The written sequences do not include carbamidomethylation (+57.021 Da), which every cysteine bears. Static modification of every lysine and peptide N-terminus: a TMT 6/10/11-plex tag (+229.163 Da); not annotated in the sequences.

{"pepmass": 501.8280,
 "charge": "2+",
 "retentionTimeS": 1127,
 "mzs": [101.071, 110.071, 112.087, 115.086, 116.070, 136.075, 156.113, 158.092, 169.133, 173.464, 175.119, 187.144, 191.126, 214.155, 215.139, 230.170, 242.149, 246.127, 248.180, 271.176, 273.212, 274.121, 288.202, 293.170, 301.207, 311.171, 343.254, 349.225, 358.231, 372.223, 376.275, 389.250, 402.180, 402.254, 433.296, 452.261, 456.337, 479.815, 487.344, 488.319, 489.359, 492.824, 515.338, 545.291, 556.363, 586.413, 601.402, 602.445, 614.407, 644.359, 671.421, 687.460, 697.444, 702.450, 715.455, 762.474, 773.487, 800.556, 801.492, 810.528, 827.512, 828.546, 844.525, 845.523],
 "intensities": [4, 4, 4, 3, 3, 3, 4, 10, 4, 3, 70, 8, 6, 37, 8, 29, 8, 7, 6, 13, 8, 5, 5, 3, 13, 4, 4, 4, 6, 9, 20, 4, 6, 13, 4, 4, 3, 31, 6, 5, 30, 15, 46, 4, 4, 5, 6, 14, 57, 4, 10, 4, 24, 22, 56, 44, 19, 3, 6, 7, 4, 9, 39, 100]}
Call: ATLVTLR, 99%
Molecular formula: C42[13C]4H84N11[15N]O12
Precursor error: -2.2 ppm
Explained intensity: 49%
Bond coverage: 6 of 6
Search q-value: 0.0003
Source protein: Reductase-like protein (CTHT_0041900, G0SAD6)
Position in protein: 270-276
Observed mass: 1001.641 Da
Residues the ladder does not order: none
Fragment ions:
175.12 → y1
614.41 → b4
715.46 → b5
515.34 → b3
230.17 → intact tag
697.44 → b5-H2O
702.45 → y6
492.82 → parent-H2O++
402.25 → b2
271.18 → y2-NH3
301.21 → b1
158.09 → y1-NH3
372.22 → y3-NH3
828.55 → b6
215.14 → internal-TL
273.21 → a1
187.14 → internal-TL-CO
810.53 → b6-H2O
601.40 → y5
487.34 → a3
288.20 → y2
586.41 → a4
488.32 → y4
389.25 → y3
112.09 → imm. R-NH3
687.46 → a5

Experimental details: Sampled organism(s): Thermochaetoides thermophila. Sample details: strain: CGMCC 3.17990; material: mycelium; medium: CCM medium; time: 3 days growth; temperature: 30, 50 and 55 °C mixed in one TMT set; fraction: 13. Protein digestion was performed with trypsin. Fragmentation: HCD; instrument: Q Exactive Plus.